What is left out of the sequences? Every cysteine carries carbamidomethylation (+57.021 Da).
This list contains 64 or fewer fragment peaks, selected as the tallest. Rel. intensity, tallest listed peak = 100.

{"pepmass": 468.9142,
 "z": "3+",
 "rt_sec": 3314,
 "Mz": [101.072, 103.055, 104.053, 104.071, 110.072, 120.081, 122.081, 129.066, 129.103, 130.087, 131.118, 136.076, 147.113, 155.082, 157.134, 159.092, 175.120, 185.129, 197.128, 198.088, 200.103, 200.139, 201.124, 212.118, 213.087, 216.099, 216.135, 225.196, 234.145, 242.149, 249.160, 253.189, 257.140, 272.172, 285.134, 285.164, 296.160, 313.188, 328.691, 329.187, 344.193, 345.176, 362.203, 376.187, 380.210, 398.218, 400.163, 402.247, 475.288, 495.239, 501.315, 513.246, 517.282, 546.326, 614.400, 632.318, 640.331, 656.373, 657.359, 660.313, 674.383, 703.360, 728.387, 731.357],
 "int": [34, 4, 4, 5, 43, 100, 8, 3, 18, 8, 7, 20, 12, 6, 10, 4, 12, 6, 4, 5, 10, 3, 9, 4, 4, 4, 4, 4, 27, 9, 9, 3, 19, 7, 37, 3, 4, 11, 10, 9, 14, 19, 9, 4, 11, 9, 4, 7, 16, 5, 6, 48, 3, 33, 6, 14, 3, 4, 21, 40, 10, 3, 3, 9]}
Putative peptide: HFLDFAQALQSK (high, 99%)
Mods: none | Calculated monoisotopic mass: 1403.7197 Da | Mass error: +0.7 ppm | Matched intensity: 80% | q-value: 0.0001 | Observed mass: 1403.721 Da | Stretches of unproven order: H1-F2
Peak annotations:
immonium F 120.081
b4 513.246
immonium H 110.072
b5 660.313
b2 285.134
immonium Q 101.072
y5 546.326
y2 234.145
y6-NH3 657.359
a2 257.140
y3-NH3 345.176
y1-H2O 129.103
y4 475.288
y3-H2O 344.193
a5 632.318
y1 147.113
internal QAL 313.188
b3-H2O 380.210
internal AQ 200.103
internal AL-CO 157.134
y6-H2O++ 328.691
y6 674.383
internal LQ 242.149
b6 731.357
b3 398.218
y3 362.203
y1-NH3 130.087
internal AL 185.129
b4-H2O 495.239
internal QS-H2O 198.088
y6-H2O 656.373
internal FLD 376.187
y2-H2O 216.135
internal QS 216.099
y7-NH3 728.387
a6 703.360

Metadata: Proteolysis was carried out with trypsin. MS/MS fragmentation: HCD.